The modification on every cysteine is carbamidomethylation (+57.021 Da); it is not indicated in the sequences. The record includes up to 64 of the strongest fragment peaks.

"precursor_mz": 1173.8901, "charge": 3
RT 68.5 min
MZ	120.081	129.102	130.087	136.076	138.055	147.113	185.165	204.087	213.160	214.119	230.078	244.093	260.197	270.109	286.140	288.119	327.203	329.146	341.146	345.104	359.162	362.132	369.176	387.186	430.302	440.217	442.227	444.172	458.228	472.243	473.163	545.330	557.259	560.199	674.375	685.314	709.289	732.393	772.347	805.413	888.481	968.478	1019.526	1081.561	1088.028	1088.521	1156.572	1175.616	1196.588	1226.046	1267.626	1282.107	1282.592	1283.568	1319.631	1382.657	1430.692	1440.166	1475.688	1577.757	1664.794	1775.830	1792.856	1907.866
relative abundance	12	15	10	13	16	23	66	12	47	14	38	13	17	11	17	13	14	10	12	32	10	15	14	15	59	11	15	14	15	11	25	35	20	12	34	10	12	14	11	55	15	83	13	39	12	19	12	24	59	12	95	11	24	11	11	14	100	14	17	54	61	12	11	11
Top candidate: VGETALADSILCDGLTDAFHNYHMGVTAENVAK (highly likely, 90%)
Modifications: only the fixed ones
Elemental formula: C151H235N41O52S2
Calculated mass: 3518.6446 Da
Mass error: +1.1 ppm
Share of listed intensity explained: 16%
Cleavages seen: 11 of 32
Protein: Acetyl-CoA acetyltransferase 2 (ACAT2, G1T671)
Location: 137-169
Organism: Oryctolagus cuniculus
Observed mass: 3518.648 Da
Peak labels:
- 147.113: y1
- 732.393: y7
- 888.481: y9
- 1019.526: y10
- 1156.572: y11
- 1319.631: y12
- 1088.028: y20^2
- 1282.107: y23^2
- 286.140: b3
- 387.186: b4
- 458.228: b5
- 130.087: y1-NH3
- 369.176: b4-H2O
- 440.217: b5-H2O
- 129.102: a2
- 120.081: F immonium
- 136.076: Y immonium
- 1088.521: y20^2+i

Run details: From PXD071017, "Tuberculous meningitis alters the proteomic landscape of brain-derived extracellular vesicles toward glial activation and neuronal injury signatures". Taxonomy: Oryctolagus cuniculus. Experimental condition: material: brain-derived extracellular vesicles. Enzyme: trypsin. The peptides were measured on Orbitrap Exploris 240.